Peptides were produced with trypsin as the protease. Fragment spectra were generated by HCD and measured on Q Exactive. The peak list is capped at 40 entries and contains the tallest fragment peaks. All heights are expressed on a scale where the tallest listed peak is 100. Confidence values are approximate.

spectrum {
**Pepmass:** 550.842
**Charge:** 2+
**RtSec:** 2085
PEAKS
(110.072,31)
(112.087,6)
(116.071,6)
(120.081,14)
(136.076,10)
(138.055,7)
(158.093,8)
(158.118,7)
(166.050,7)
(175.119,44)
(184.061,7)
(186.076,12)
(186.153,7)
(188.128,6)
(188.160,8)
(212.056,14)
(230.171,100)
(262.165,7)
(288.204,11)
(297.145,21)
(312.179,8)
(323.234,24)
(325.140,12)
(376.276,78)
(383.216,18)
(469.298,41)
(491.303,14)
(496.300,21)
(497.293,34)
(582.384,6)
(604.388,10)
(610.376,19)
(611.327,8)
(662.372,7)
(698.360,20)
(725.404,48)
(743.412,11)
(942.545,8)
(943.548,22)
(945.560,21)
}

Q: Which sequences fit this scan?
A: (ac)-VLELLDK(tmt)
Match confidence: 85%

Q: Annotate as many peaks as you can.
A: tag ion (230.17); y1 (376.28); b6 (725.40); a4 (469.30); b4 (497.29); b5 (610.38); y2 (491.30); y3 (604.39); a5 (582.38)

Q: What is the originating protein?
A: 14-3-3 protein beta/alpha (Ywhab, Q9CQV8), residues 99 to 105; number of other genes with the same peptide: 2.

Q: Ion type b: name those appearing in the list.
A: b4, b5 and b6.